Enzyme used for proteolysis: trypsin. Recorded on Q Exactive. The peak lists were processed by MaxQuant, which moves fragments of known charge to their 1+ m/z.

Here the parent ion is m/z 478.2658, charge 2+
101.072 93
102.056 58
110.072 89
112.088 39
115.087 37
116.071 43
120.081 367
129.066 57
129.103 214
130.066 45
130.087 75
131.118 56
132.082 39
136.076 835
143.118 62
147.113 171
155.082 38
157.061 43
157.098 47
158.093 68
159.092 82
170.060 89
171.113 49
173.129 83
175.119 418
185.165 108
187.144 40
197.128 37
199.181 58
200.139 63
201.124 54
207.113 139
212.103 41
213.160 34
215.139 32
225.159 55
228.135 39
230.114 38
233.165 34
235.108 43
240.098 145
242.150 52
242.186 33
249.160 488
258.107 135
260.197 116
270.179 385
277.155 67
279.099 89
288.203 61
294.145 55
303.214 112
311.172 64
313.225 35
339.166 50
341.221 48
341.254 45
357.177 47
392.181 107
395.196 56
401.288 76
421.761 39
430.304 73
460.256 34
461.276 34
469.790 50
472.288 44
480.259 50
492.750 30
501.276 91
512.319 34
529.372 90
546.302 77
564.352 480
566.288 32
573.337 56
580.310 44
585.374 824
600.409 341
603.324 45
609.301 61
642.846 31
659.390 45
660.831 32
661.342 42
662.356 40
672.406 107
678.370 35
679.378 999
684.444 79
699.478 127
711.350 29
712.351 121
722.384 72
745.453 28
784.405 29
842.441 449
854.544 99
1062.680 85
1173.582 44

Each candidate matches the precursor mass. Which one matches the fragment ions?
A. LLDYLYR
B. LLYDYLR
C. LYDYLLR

Option C.

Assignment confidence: firm
Identified fragments:
y1 +R: 175.119
y2 +L: 288.203
y3 +L: 401.288
y4 +Y: 564.352
y5 +D: 679.378
y6 +Y: 842.441
b2 +LY: 277.155
b3 +D: 392.181
y1-NH3: 158.093
y5-NH3: 662.356
a2: 249.160
immonium R-NH3: 112.088
immonium Y: 136.076